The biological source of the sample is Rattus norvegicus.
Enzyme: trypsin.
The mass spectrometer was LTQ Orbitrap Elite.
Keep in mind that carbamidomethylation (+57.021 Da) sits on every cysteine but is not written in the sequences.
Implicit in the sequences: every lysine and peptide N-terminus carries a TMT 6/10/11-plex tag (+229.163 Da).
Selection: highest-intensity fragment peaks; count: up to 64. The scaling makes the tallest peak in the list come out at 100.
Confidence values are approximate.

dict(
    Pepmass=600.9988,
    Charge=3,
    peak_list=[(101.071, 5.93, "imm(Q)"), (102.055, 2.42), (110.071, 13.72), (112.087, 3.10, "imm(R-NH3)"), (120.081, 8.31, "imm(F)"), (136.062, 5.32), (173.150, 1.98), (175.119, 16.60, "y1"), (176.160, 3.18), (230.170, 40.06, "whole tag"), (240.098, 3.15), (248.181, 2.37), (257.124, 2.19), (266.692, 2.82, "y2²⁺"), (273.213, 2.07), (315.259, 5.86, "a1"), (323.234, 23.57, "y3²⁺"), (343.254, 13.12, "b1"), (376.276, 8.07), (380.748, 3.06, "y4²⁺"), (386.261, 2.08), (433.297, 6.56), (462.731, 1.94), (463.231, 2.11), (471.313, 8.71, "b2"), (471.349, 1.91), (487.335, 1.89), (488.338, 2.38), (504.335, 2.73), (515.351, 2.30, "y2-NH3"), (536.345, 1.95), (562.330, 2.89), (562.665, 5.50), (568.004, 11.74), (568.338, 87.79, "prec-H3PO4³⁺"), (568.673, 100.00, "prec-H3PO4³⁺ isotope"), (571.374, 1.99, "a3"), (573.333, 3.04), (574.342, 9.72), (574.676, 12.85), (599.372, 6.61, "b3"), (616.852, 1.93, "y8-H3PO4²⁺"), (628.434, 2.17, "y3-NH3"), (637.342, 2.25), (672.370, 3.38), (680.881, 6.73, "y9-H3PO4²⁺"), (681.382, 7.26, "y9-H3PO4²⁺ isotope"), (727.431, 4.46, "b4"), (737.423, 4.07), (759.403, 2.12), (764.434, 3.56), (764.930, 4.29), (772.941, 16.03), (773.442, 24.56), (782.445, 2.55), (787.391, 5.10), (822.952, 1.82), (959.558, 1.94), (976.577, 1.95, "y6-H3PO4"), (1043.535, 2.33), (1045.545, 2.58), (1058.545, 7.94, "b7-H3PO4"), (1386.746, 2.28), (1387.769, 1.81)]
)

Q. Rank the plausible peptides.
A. IQQQFS[+79.9663]DLKR (99%)

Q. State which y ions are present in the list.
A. y1, y2, y3 and y4.

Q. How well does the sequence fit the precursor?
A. m/z (calc) = 600.9973; error = +2.5 ppm.

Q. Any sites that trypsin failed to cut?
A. Missed sites: 1, after K9.

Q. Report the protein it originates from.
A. Pre-mRNA-processing factor 6 (Prpf6, A1A5S1), residues 138 to 147 (shared; other genes: 1).